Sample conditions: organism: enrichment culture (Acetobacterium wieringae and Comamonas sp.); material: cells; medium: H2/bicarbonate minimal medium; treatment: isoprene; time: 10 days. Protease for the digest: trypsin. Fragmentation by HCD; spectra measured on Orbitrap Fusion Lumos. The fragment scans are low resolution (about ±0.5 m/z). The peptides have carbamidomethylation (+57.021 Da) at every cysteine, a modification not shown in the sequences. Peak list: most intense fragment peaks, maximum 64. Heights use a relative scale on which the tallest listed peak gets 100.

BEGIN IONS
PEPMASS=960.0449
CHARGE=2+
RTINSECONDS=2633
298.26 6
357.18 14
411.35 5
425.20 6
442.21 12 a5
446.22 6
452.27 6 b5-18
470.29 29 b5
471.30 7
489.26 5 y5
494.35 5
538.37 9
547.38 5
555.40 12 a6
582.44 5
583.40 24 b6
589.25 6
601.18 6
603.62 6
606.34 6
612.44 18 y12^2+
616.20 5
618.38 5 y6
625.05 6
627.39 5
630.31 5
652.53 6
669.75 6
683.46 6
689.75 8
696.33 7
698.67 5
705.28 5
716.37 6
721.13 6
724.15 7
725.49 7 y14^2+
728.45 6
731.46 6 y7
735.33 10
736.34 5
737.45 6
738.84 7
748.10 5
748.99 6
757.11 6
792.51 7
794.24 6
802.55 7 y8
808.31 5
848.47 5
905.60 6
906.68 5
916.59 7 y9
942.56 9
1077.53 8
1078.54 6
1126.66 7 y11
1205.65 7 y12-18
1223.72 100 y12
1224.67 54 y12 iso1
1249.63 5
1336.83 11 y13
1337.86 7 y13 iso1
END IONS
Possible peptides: {"IIGDALLPPLNALEGIGDK": 0.99}
PTMs: none
Formula: C87H147N21O27
Calculated mass: 1918.0775 Da
Backbone bonds with an ion: 9 of 18
Observed mass: 1918.075 Da
Stretches of unproven order: I1-A5, P9-L10, G15-K19